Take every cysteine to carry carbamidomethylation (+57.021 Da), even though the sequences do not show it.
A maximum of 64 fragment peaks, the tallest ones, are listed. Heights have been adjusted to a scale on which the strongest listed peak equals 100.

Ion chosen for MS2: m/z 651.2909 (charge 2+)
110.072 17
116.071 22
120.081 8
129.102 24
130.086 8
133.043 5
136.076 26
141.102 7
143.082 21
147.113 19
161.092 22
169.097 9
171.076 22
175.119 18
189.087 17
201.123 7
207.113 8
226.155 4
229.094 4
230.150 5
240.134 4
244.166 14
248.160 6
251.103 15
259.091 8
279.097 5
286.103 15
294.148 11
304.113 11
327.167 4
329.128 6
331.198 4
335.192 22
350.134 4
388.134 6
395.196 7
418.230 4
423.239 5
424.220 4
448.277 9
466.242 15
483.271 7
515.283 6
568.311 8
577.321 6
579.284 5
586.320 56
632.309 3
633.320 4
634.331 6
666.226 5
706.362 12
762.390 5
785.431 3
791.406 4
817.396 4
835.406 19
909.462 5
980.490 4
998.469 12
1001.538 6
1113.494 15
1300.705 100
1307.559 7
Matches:
1. STDYEEEISTK | 0.99
Mods: none
Theoretical neutral mass: 1300.5671 Da
Mass error: +0.1 ppm
Intensity explained: 37%
Protein match: Serine/threonine-protein kinase RIO1 (LOC118272686, A0A2H1WG08)
Measured neutral mass: 1300.567 Da
Stretches of unproven order: S1-T2
Fragment matches: y1-H2O at 129.10, y1-NH3 at 130.09, imm Y at 136.08, y1 at 147.11, a2 at 161.09, b2-H2O at 171.08, b2 at 189.09, y2-H2O at 230.15, y2 at 248.16, b3-H2O at 286.10, b3 at 304.11, y3 at 335.19, int(EEE) at 388.13, y4 at 448.28, y5 at 577.32, y6 at 706.36, y7-H2O at 817.40, y7 at 835.41, y8 at 998.47, y9 at 1113.49

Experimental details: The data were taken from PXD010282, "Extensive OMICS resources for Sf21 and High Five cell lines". Organisms in this study: Spodoptera frugiperda and Trichoplusia ni. Sample details: strain: Sf21; material: cells; extract: tryptic peptides, high pH reversed-phase prefractionated; method: MaxQuant Andromeda peak list, HCD FTMS. Enzyme: trypsin. The peak lists were processed by MaxQuant, which moves fragments of known charge to their 1+ m/z.